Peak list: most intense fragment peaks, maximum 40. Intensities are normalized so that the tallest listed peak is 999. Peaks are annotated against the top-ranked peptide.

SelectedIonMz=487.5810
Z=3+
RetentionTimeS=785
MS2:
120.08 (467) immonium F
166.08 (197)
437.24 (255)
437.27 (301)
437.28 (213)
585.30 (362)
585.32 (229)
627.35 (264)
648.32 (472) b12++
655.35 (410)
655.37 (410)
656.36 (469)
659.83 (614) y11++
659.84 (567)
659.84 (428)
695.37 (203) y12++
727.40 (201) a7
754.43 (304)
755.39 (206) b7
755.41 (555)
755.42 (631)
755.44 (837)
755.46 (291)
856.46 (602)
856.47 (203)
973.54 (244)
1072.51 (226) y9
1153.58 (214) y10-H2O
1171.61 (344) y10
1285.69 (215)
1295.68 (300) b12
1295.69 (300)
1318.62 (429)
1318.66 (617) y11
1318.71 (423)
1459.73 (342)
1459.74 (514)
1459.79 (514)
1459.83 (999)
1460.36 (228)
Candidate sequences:
* AAFVQTHRPTGEF (confidence 99%)
Modified residues: none
Monoisotopic mass: 1459.7208 Da
Mass error: +0.2 ppm
Intensity explained: 25%
Backbone bonds with an ion: 6 of 12
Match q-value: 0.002
Source protein: HLA class II histocompatibility antigen, DP alpha 1 chain (HLA-DPA1, P20036)
Position in protein: 41-53
Stretches of unproven order: Q5-H7, R8-E12

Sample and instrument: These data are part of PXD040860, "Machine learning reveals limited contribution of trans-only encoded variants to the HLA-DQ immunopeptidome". Source organism: Homo sapiens. HLA-DQ affinity purification with SPVL3 antibody from cell pellets, acid elution, offline C18 RP-HPLC fractionation at pH 2 (2-min fractions), with iRT peptides added; nanoLC C18 gradient, TripleTOF 5600, positive mode IDA with CID. Conditions of this sample: run type: fraction series; strain: IHW09093; material: HLA-homozygous B lymphoblastoid cells; medium: RPMI with 15% fetal bovine serum and sodium pyruvate; extract: HLA-DQ-bound peptides (SPVL3 antibody affinity eluate); fraction: RP-HPLC fraction 19. Sample preparation did not include digestion with a protease. Instrument for these spectra: TripleTOF 5600.